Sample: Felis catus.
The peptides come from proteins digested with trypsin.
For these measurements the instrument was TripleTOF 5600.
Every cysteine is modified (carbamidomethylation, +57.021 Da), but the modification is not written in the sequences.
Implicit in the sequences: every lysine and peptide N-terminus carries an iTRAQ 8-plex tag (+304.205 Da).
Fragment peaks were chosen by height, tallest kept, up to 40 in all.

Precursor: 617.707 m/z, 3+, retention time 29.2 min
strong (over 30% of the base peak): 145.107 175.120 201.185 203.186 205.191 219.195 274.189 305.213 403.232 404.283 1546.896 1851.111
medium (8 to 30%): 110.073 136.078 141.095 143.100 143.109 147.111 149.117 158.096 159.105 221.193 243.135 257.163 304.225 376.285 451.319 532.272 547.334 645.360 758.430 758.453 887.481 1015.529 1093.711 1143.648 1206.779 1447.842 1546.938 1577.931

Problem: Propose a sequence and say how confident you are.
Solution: VKQELLEEVR
Conf.: high

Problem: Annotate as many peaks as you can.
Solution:
175.120 y1
257.163 y2-NH3
274.189 y2
305.213 whole tag
376.285 a1
403.232 y3
404.283 b1
532.272 y4
645.360 y5
758.430 y6
887.481 y7
1015.529 y8
1206.779 b5
1447.842 y9
1577.931 b8
1851.111 p

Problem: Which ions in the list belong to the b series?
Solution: b1, b5 and b8.

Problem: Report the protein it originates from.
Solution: WH1 domain-containing protein (VASP, A0ABI8AJN7), residues 350 to 359.